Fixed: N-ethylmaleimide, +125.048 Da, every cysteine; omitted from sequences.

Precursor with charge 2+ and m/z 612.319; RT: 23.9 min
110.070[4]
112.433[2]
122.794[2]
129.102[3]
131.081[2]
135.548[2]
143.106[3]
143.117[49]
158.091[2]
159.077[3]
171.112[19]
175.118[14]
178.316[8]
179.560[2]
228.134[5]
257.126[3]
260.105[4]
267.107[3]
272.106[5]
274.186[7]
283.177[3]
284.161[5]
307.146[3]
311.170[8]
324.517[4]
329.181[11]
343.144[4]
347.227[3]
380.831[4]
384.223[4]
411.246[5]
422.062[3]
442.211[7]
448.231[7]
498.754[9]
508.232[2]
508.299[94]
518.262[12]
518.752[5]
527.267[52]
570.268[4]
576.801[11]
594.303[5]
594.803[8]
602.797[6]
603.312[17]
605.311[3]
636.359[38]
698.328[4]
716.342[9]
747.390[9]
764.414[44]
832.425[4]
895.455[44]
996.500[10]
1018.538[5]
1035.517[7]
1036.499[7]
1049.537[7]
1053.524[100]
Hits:
* AVGTMQQPHVR	secure
Molecular formula: C51H86N18O15S | Monoisotopic mass: 1222.6241 Da | Intensity explained: 86% | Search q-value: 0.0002 | Stretches of unproven order: none
Interpreted peaks:
y1 175.118
y2 274.186
y3 411.246
y4 508.299
y5 636.359
y6 764.414
y7 895.455
y7++ 448.231
y8 996.500
y8++ 498.754
y9 1053.524
y9++ 527.267
y10++ 576.801
b2 171.112
b3 228.134
b4 329.181
b7 716.342
y1-NH3 158.091
y6-NH3 747.390
y9-H2O 1035.517
y9-NH3 1036.499
y9-H2O++ 518.262
y9-NH3++ 518.752
b4-H2O 311.170
b5-H2O 442.211
b6-H2O 570.268
b7-H2O 698.328
a2 143.117
parent-H2O++ 603.312
int GT-CO 131.081
int GT 159.077
int QQ 257.126
int MQ 260.105
Imm-H 110.070

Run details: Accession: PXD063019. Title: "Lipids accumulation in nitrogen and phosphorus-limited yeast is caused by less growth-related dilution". Species in the dataset: Yarrowia lipolytica and Rhodotorula toruloides. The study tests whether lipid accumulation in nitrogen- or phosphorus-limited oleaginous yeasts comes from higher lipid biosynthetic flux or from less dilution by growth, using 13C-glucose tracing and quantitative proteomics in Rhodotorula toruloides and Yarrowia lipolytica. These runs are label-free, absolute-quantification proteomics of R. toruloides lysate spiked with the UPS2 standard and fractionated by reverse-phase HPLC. Digestion of the proteins employed trypsin. Dissociation method: HCD.